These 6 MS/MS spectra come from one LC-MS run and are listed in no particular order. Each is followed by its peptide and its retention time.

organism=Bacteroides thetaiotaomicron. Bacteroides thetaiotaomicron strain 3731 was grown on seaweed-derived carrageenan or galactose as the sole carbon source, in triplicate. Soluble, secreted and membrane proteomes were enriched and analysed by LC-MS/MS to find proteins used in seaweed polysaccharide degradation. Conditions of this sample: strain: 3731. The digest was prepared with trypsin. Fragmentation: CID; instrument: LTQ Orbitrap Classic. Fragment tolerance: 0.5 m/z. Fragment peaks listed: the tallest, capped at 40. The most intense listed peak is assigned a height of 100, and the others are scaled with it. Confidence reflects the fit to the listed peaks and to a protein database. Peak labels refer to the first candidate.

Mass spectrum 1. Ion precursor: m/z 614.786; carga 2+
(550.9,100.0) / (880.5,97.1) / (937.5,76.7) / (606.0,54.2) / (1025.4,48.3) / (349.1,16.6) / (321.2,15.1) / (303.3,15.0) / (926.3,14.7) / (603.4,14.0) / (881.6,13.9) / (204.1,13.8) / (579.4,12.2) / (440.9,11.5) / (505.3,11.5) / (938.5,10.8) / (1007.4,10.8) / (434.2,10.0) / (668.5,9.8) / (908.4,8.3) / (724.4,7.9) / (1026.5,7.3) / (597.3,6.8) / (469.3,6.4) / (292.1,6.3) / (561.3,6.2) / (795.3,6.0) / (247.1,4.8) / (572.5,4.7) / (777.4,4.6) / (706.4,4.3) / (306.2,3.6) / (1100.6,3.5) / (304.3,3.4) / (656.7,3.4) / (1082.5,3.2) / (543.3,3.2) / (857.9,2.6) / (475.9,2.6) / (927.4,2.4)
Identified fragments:
- y10++, 550.9
- y8, 880.5
- y9, 937.5
- p-H2O++, 606.0
- b10, 1025.4
- b4, 349.1
- a4, 321.2
- y3, 303.3
- b9, 926.3
- y8 M+1, 881.6
- y2, 204.1
- y11++, 579.4
- y8++, 440.9
- y5, 505.3
- y9 M+1, 938.5
- b10-H2O, 1007.4
- y4, 434.2
- y6, 668.5
- b9-H2O, 908.4
- b7, 724.4
- b10 M+1, 1026.5
- y9++, 469.3
- b3, 292.1
- b6, 561.3
- b8, 795.3
- b8-H2O, 777.4
- b7-H2O, 706.4
- y10, 1100.6
- b6-H2O, 543.3
- b9 M+1, 927.4
Top hit: AGYGPDYAMVGK (confidence 0.99)
Eluted at 42.1 min

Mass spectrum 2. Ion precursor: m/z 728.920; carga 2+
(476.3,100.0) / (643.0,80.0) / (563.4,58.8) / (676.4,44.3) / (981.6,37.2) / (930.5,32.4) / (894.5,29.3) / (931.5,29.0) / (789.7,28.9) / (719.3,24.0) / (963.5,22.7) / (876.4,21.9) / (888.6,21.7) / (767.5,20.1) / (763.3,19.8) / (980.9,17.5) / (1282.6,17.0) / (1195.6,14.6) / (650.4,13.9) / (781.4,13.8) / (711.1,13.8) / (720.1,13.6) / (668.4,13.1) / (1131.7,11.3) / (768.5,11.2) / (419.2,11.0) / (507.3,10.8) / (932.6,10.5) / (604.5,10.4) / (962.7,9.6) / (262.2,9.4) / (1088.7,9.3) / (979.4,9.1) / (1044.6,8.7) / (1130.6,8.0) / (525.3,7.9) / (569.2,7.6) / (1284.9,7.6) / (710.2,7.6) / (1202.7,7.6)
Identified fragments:
- y4, 476.3
- y12++, 643.0
- y5, 563.4
- y6, 676.4
- b10, 981.6
- b9, 894.5
- y7, 789.7
- b10-H2O, 963.5
- y8, 888.6
- b13, 1282.6
- b12, 1195.6
- b7-H2O, 650.4
- b8, 781.4
- b7, 668.4
- y2, 262.2
- y10, 1088.7
- b6, 569.2
- y12, 1284.9
Top hit: TAPVSLVLISDVSR (confidence 0.99)
Eluted at 67.8 min

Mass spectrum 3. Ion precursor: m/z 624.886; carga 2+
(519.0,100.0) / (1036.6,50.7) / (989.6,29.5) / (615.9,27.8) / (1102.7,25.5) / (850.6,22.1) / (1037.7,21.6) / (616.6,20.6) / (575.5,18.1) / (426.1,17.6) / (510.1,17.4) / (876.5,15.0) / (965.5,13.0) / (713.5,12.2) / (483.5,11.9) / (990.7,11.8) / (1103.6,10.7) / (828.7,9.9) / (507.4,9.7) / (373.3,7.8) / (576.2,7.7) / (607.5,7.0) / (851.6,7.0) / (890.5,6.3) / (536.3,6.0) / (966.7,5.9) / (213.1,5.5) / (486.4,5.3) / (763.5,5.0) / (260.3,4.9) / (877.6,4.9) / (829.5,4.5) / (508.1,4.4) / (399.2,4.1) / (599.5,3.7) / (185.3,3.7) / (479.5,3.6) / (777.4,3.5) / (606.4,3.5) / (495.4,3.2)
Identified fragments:
- y9++, 519.0
- y9, 1036.6
- b9, 989.6
- p-H2O++, 615.9
- b10, 1102.7
- y7, 850.6
- y9 M+1, 1037.7
- y10++, 575.5
- y7++, 426.1
- b8, 876.5
- y8, 965.5
- y6, 713.5
- y8++, 483.5
- b9 M+1, 990.7
- b10 M+1, 1103.6
- y3, 373.3
- y7 M+1, 851.6
- b5, 536.3
- y8 M+1, 966.7
- b2, 213.1
- y4, 486.4
- b7, 763.5
- y2, 260.3
- b8 M+1, 877.6
- b4, 399.2
- y5, 599.5
- a2, 185.3
- b9++, 495.4
Top hit: VIADHNLLLIK (confidence 0.99)
Eluted at 53.8 min

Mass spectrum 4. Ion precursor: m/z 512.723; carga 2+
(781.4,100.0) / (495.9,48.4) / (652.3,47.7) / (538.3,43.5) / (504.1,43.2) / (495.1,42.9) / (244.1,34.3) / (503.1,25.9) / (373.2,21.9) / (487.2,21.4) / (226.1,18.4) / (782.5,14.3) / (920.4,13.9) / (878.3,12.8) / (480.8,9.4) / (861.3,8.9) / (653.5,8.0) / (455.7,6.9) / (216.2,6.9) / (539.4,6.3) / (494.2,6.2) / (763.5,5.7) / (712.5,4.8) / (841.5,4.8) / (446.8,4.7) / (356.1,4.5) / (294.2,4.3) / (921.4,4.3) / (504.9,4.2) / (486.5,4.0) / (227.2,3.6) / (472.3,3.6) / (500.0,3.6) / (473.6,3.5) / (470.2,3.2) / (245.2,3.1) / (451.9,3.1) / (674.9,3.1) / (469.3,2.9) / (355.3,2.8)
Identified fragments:
- y6, 781.4
- y5, 652.3
- y4, 538.3
- p-H2O++, 504.1
- b2, 244.1
- b3, 373.2
- b4, 487.2
- b2-H2O, 226.1
- y6 M+1, 782.5
- b7, 878.3
- b7-NH3, 861.3
- y5 M+1, 653.5
- y7++, 455.7
- a2, 216.2
- y4 M+1, 539.4
- y6-H2O, 763.5
- b3-NH3, 356.1
- y2, 294.2
- b4-NH3, 470.2
- b4-H2O, 469.3
- b3-H2O, 355.3
Top hit: NEENPFM[Oxidation]K (confidence 0.99)
Eluted at 31.5 min

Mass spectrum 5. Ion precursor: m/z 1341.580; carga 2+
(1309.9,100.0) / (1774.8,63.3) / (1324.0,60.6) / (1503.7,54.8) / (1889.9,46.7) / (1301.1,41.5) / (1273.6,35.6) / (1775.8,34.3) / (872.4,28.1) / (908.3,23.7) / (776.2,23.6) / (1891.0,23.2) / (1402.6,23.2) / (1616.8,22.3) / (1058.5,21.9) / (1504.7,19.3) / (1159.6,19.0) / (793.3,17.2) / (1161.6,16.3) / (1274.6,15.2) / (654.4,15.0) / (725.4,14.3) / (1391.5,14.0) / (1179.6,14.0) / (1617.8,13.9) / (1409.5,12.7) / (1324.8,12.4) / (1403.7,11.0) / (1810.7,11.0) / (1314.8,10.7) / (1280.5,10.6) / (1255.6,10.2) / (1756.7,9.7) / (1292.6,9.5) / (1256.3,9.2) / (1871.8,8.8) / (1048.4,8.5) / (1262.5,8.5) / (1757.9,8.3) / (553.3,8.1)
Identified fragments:
- y16, 1774.8
- y13, 1503.7
- y17, 1889.9
- y11, 1273.6
- y16 M+1, 1775.8
- y7, 872.4
- b8, 908.3
- b7-NH3, 776.2
- y17 M+1, 1891.0
- y12, 1402.6
- y14, 1616.8
- y9, 1058.5
- y13 M+1, 1504.7
- y10, 1159.6
- b7, 793.3
- b11-H2O, 1161.6
- y11 M+1, 1274.6
- y5, 654.4
- y6, 725.4
- b13-H2O, 1391.5
- b11, 1179.6
- y14 M+1, 1617.8
- b13, 1409.5
- y12 M+1, 1403.7
- b17, 1810.7
- b12, 1280.5
- y22++ or y11-H2O, 1255.6
- y16-H2O, 1756.7
- b10-H2O, 1048.4
- y16-H2O M+1, 1757.9
- y4, 553.3
Top hit: GDM[Oxidation]LM[Oxidation]NVDGTLTENTGEFATNYEK (confidence 0.99)
Eluted at 60.7 min

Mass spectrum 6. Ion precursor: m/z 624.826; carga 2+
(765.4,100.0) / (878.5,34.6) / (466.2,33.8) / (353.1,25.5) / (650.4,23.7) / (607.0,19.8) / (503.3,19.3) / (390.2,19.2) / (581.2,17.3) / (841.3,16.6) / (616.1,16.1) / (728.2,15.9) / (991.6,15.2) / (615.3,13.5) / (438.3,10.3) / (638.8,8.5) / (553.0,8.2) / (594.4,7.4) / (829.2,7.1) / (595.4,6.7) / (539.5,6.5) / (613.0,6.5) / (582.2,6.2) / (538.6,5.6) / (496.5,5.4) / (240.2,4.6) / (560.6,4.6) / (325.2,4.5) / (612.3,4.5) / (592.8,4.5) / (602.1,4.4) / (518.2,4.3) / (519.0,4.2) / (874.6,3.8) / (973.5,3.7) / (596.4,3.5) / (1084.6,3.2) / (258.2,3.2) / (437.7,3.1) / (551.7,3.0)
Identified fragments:
- y6, 765.4
- y7, 878.5
- b4-H2O, 466.2
- b3-H2O, 353.1
- y5, 650.4
- y4, 503.3
- y3, 390.2
- p-H2O++, 616.1
- y8, 991.6
- y8++, 496.5
- b2-H2O, 240.2
- b9-H2O, 1084.6
Top hit: EQIIDFLNEK (confidence 0.99)
Eluted at 68.1 min